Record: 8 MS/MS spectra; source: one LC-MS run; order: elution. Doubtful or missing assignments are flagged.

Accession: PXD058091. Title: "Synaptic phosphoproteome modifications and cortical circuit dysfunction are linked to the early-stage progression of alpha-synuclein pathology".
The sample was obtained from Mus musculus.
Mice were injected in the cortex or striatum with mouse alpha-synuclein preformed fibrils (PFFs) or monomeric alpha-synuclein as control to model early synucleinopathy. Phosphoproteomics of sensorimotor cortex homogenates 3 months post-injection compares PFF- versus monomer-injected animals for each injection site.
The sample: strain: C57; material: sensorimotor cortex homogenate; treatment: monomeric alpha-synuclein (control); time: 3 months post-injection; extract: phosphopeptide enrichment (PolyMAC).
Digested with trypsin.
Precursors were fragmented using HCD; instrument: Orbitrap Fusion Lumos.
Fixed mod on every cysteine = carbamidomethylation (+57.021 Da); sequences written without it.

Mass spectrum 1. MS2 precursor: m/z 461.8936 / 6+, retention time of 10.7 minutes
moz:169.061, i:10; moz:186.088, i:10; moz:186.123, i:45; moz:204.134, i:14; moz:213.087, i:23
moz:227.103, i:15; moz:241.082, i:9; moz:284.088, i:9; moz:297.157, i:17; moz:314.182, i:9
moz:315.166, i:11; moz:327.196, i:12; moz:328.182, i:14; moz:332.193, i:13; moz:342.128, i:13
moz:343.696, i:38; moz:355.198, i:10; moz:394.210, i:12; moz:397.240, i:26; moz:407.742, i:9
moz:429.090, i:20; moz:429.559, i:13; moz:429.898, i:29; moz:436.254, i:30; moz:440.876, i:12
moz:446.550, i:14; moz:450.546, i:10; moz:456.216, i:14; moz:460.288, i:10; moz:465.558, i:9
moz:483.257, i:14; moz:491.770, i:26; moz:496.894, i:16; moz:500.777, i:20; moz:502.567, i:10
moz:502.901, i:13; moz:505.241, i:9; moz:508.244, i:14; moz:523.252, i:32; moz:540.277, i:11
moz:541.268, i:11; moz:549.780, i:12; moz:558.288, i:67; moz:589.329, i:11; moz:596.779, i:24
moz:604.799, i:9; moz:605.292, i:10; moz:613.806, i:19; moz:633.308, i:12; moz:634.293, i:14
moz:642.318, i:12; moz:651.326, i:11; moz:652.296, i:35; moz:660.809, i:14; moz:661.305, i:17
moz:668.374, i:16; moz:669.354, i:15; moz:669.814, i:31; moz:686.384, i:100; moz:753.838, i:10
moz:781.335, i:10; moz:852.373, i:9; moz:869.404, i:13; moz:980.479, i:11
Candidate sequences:
1) QGKPEEEAKPDEQGQDEGKPEKQGK: very strong
Theoretical neutral mass: 2765.3104 Da
What each peak is: 204.134 -> y2, 332.193 -> y3, 460.288 -> y4, 589.329 -> y5, 686.384 -> y6, 343.696 -> y6²⁺, 407.742 -> y7²⁺, 436.254 -> y8²⁺, 500.777 -> y9²⁺, 558.288 -> y10²⁺, 633.308 -> y17³⁺, 186.088 -> b2, 314.182 -> b3, 540.277 -> b5, 869.404 -> b8, 605.292 -> b11²⁺, 669.814 -> b12²⁺, 186.123 -> y2-H2O, 315.166 -> y3-NH3, 668.374 -> y6-H2O, 669.354 -> y6-NH3, 491.770 -> y9-H2O²⁺, 549.780 -> y10-NH3²⁺, 613.806 -> y11-NH3²⁺, 642.318 -> y12-NH3²⁺, 169.061 -> b2-NH3, 297.157 -> b3-NH3, 394.210 -> b4-NH3, 523.252 -> b5-NH3, 652.296 -> b6-NH3, 781.335 -> b7-NH3, 852.373 -> b8-NH3, 980.479 -> b9-NH3, 596.779 -> b11-NH3²⁺, 660.809 -> b12-H2O²⁺, 661.305 -> b12-NH3²⁺, 753.838 -> b14-NH3²⁺, 213.087 -> internal PD, 227.103 -> internal PE, 342.128 -> internal PDE, 355.198 -> internal KPE, 483.257 -> internal PEKQ

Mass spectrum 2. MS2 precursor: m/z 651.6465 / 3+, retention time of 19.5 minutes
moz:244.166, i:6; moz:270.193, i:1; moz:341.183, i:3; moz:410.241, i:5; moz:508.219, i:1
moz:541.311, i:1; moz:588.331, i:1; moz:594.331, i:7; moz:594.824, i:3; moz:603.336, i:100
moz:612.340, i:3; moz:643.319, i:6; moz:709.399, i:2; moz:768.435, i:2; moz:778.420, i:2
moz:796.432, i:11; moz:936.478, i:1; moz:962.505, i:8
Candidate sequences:
1) RNGALLGNHVNHVNS(ph)DR: weak
What each peak is: 796.432 -> b8, 778.420 -> b8-H2O

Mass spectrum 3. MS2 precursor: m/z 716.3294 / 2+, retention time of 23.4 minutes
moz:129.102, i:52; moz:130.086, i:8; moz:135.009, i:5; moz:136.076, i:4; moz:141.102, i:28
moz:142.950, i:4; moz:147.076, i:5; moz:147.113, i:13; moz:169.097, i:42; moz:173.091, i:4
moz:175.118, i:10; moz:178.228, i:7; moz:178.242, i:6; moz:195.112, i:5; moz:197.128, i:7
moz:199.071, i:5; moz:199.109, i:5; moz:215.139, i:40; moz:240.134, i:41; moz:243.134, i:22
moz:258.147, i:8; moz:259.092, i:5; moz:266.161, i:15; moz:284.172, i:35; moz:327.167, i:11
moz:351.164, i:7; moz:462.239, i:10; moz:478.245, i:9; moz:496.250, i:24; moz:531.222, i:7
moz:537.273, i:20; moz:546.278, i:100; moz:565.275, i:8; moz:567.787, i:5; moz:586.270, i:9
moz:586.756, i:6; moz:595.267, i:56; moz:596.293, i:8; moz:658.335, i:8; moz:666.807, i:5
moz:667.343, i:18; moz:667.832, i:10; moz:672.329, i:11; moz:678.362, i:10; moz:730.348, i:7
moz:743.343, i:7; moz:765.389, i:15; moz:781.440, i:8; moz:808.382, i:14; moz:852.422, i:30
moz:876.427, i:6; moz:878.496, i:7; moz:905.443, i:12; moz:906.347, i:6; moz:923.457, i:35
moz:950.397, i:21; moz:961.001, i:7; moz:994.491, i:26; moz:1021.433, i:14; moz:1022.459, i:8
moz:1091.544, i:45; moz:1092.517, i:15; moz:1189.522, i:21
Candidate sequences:
1) LEPAASSLS(ph)PDHK: very strong
Theoretical neutral mass: 1430.6443 Da; Protein match: PALM2-AKAP2 fusion protein (Pakap, O54931); Residues: 183-195
What each peak is: 147.113 -> y1, 284.172 -> y2, 496.250 -> y4, 950.397 -> y8, 1021.433 -> y9, 1189.522 -> y11, 595.267 -> y11²⁺, 243.134 -> b2, 129.102 -> y1-H2O, 130.086 -> y1-NH3, 266.161 -> y2-H2O, 478.245 -> y4-H2O, 565.275 -> y5-H3PO4, 678.362 -> y6-H3PO4, 765.389 -> y7-H3PO4, 852.422 -> y8-H3PO4, 923.457 -> y9-H3PO4, 994.491 -> y10-H3PO4, 1091.544 -> y11-H3PO4, 546.278 -> y11-H3PO4²⁺, 586.756 -> y11-NH3²⁺, 215.139 -> a2, 667.343 -> precursor-H3PO4²⁺, 141.102 -> internal PA-CO, 169.097 -> internal PA, 240.134 -> internal PAA, 327.167 -> internal PAAS

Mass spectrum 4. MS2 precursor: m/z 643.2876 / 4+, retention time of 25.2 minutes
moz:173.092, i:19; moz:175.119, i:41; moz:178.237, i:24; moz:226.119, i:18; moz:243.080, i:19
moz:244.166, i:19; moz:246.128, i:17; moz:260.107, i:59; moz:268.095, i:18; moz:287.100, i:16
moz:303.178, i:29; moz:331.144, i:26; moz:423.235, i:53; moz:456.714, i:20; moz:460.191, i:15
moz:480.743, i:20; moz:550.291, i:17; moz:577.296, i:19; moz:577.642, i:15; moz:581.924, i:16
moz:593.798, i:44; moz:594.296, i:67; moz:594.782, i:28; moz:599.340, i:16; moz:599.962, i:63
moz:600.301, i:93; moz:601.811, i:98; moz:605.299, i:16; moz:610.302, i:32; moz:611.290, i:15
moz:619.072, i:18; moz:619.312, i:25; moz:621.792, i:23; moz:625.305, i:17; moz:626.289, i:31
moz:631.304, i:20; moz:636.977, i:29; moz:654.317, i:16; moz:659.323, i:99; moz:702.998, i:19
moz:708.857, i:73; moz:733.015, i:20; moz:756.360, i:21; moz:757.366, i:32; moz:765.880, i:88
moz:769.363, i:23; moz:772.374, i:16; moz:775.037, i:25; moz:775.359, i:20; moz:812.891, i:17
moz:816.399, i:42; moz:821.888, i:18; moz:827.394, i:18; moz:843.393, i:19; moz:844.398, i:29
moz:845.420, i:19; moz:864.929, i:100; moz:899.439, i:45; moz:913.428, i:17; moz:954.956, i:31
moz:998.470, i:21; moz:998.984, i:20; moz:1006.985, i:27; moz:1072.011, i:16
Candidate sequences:
1) MQAESQS(ph)PTNVDLEDKEREQR: very strong
Theoretical neutral mass: 2569.1116 Da; Protein match: 182 kDa tankyrase-1-binding protein (Tnks1bp1, P58871); Residues: 1057-1077
What each peak is: 175.119 -> y1, 303.178 -> y2, 423.235 -> y6²⁺, 480.743 -> y7²⁺, 601.811 -> y9²⁺, 659.323 -> y10²⁺, 708.857 -> y11²⁺, 765.880 -> y12²⁺, 816.399 -> y13²⁺, 864.929 -> y14²⁺, 260.107 -> b2, 331.144 -> b3, 460.191 -> b4, 757.366 -> y12-NH3²⁺, 899.439 -> y15-H3PO4²⁺, 1006.985 -> y17-H3PO4²⁺, 243.080 -> b2-NH3

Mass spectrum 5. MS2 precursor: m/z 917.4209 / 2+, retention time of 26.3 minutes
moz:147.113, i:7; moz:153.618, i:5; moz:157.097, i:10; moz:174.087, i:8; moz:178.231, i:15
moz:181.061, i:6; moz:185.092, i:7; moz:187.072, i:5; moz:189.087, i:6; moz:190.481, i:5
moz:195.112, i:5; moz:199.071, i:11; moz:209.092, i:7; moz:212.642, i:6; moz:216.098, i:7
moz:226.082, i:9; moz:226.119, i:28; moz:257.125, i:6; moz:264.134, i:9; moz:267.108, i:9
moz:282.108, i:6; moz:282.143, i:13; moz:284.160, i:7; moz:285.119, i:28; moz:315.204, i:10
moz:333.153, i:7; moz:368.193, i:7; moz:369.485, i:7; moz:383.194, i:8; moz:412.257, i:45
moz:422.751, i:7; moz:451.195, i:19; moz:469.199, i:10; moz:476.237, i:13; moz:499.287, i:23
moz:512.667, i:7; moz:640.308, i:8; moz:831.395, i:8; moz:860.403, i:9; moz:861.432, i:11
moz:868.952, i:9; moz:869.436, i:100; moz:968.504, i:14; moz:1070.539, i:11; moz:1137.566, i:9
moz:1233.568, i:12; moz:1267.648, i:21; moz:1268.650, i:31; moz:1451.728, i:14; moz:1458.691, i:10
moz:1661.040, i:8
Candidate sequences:
1) S(ph)SQPSPTTVPASDSPPAK: weak
2) SS(ph)QPSPTTVPASDSPPAK: very weak
3) SSQPS(ph)PTTVPASDSPPAK: very weak
Protein match: MAP7 domain-containing protein 1 (Map7d1, A2AJI0); Residues: 114-131
What each peak is (top candidate): 147.113 -> y1, 315.204 -> y3, 412.257 -> y4, 499.287 -> y5, 869.436 -> y9, 968.504 -> y10, 1267.648 -> y13, 1451.728 -> y15, 476.237 -> y10-NH3²⁺, 285.119 -> b3-H3PO4, 469.199 -> b5-H3PO4, 157.097 -> internal PS-CO, 185.092 -> internal PS, 195.112 -> internal PP, 216.098 -> internal SQ, 226.119 -> internal QP, 264.134 -> internal PSP-H2O, 282.143 -> internal PSP, 383.194 -> internal PSPT, 1268.650 -> y13 13C

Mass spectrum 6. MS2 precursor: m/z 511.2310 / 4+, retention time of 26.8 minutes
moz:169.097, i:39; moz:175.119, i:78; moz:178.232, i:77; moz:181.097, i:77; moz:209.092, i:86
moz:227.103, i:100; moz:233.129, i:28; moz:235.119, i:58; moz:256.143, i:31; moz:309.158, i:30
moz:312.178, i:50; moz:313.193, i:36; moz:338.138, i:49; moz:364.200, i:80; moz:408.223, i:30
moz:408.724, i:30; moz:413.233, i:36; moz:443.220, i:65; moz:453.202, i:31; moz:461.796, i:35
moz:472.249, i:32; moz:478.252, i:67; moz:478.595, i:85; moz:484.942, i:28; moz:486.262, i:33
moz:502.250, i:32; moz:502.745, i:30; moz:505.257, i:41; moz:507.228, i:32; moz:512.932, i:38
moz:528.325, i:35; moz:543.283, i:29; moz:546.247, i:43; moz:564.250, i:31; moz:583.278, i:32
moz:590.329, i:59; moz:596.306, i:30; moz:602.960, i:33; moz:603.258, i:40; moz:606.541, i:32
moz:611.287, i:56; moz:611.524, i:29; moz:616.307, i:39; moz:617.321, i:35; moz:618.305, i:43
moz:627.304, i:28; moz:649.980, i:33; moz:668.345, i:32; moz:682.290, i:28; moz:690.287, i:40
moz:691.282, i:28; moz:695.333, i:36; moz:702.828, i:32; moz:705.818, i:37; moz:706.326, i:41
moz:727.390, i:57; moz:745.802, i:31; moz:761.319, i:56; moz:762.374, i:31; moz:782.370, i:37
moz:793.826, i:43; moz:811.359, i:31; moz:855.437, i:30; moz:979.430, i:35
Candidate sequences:
1) HPWISHRS(ph)TVASCMHR: weak
2) HPWIS(ph)HRSTVASCMHR: very weak
3) HPWISHRST(ph)VASCMHR: very weak
Protein match: Calcium/calmodulin-dependent protein kinase type II subunit alpha (Camk2a, P11798); Residues: 268-283
What each peak is (top candidate): 175.119 -> y1, 312.178 -> y2, 443.220 -> y3, 603.258 -> y4, 690.287 -> y5, 761.319 -> y6, 811.359 -> y13²⁺, 235.119 -> b2, 705.818 -> y12-H3PO4²⁺, 745.802 -> y12-H2O²⁺, 762.374 -> y13-H3PO4²⁺

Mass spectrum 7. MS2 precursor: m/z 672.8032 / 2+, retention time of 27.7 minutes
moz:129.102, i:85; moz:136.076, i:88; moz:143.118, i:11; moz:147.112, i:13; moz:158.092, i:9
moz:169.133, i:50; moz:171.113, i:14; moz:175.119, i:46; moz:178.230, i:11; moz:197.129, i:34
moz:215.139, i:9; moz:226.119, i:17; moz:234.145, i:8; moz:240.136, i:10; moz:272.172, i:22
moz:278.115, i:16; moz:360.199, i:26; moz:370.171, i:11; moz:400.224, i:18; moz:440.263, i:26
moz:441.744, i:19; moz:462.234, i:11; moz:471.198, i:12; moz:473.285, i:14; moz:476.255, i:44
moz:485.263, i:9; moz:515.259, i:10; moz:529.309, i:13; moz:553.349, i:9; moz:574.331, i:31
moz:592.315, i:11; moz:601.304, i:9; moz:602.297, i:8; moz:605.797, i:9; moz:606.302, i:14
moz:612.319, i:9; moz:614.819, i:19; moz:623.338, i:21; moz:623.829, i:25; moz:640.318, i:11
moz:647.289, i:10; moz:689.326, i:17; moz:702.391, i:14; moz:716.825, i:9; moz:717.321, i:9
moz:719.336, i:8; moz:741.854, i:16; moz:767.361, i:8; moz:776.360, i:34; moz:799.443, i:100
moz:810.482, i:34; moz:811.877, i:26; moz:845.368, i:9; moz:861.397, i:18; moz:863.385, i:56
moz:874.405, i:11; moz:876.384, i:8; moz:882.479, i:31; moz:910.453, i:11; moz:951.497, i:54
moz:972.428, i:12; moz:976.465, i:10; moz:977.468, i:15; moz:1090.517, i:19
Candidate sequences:
1) GGYST(ph)PQTLANR: very strong
Theoretical neutral mass: 1343.5871 Da; Protein match: Calcium-activated potassium channel subunit alpha-1 (Kcnma1, Q08460); Residues: 1057-1068
What each peak is: 175.119 -> y1, 360.199 -> y3, 473.285 -> y4, 574.331 -> y5, 702.391 -> y6, 799.443 -> y7, 400.224 -> y7²⁺, 278.115 -> b3, 158.092 -> y1-NH3, 882.479 -> y8-H3PO4, 441.744 -> y8-H3PO4²⁺, 485.263 -> y9-H3PO4²⁺, 136.076 -> Y immonium

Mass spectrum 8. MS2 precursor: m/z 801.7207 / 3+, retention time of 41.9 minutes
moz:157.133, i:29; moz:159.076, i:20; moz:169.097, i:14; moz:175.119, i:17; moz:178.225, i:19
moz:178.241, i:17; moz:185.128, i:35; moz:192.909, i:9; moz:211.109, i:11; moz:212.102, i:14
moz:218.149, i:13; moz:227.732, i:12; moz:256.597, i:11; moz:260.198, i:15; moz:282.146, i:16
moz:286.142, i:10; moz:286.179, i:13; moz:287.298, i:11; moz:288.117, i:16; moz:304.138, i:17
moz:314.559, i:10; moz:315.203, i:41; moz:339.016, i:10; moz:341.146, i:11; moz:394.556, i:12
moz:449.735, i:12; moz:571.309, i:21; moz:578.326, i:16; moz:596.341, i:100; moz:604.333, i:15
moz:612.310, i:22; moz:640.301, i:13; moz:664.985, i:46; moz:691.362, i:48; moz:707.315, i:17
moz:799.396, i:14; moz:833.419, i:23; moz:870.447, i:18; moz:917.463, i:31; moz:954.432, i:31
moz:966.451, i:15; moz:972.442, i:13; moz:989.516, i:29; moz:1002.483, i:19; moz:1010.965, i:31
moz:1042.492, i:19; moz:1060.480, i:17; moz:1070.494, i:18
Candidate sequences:
1) LATGEPASPHDSLGHS(ph)GLPPSPAK: weak
2) LATGEPAS(ph)PHDSLGHSGLPPSPAK: very weak
3) LATGEPASPHDS(ph)LGHSGLPPSPAK: very weak
Protein match: Voltage-dependent P/Q-type calcium channel subunit alpha-1A (Cacna1a, P97445); Residues: 1031-1054
What each peak is (top candidate): 218.149 -> y2, 315.203 -> y3, 596.341 -> y6, 1070.494 -> y10, 966.451 -> y19²⁺, 185.128 -> b2, 286.179 -> b3, 578.326 -> y6-H2O, 833.419 -> y17-H3PO4²⁺, 917.463 -> y19-H3PO4²⁺, 157.133 -> a2, 282.146 -> internal PPS, 288.117 -> internal TGE